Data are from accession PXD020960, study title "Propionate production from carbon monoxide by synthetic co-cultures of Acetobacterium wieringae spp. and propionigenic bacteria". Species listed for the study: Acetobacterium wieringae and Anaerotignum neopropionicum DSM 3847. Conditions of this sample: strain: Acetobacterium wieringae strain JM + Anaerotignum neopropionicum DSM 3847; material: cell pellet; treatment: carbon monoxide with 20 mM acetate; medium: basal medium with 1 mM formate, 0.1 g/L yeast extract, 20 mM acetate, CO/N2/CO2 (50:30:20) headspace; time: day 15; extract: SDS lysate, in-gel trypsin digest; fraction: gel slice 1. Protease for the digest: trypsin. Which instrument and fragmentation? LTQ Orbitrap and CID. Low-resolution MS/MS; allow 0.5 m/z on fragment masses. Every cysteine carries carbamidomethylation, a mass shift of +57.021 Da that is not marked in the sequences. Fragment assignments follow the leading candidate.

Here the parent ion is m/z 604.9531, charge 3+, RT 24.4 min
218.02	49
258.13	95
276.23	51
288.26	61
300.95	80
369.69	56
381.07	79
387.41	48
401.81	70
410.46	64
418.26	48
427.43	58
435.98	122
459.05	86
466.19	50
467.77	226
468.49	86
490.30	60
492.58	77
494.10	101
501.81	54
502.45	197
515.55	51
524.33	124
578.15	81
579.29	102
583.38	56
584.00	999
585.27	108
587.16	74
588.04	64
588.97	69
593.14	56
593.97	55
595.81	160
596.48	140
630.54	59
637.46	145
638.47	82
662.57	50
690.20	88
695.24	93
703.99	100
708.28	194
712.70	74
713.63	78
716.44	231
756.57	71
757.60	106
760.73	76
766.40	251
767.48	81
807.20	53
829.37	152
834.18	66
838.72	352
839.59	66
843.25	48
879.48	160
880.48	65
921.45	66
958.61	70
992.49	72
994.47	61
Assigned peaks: y2-H2O at 258.13, y2 at 276.23, b7(2+) at 467.77, y4 at 490.30, b8(2+) at 524.33, b9(2+) at 588.97, y5 at 637.46, b11-H2O(2+) at 703.99, y6 at 766.40, y6 13C at 767.48, y13-H2O(2+) at 829.37, y13(2+) at 838.72, y7 at 879.48, y7 13C at 880.48, y8 at 994.47
Best candidate: HYKDM[Oxidation]QDIEFTIEK
Certainty: very high
Formula: C80H121N19O27S
Error: -1.4 ppm
Matched intensity: 29%
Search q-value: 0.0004
Measured neutral mass: 1811.837 Da
Order not shown by the fragments: Y2-Q6, T11-I12, E13-K14